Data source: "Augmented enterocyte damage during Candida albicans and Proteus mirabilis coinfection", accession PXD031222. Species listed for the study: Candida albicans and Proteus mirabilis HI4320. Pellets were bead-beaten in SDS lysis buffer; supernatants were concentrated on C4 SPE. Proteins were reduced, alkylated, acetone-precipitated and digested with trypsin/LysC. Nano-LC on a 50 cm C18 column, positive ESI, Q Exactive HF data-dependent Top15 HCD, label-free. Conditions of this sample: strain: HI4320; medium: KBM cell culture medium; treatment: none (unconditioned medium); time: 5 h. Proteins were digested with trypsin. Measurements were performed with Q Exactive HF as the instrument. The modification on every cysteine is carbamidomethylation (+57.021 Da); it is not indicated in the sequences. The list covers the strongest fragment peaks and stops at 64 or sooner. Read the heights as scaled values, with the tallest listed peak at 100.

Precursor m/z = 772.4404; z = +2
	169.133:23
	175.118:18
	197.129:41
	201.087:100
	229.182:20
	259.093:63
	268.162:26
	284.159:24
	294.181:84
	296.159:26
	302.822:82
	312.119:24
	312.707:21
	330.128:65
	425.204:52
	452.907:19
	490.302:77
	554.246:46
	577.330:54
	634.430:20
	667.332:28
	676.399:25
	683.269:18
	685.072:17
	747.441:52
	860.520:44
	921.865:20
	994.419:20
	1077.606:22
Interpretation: QLAEELLAVSPVFK (probable, 90%)
Modified residues: none | Chemical formula: C72H118N16O21 | Calculated monoisotopic mass: 1542.8657 Da | Share of listed intensity explained: 73% | Bond coverage: 6 of 13 | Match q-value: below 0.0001 | Protein: Stringent starvation protein A (sspA, B4EXM1) | Order not fixed by the main ion series: Q1-L6, P11-V12, F13-K14
Peak identities:
m/z 169.133: internal PV-CO
m/z 197.129: internal PV
m/z 201.087: internal AE
m/z 259.093: internal EE
m/z 284.159: internal VSP
m/z 294.181: y2
m/z 296.159: b3-NH3
m/z 312.119: internal AEE-H2O
m/z 330.128: internal AEE
m/z 425.204: b4-NH3
m/z 490.302: y4
m/z 554.246: b5-NH3
m/z 577.330: y5
m/z 667.332: b6-NH3
m/z 676.399: y6
m/z 747.441: y7
m/z 860.520: y8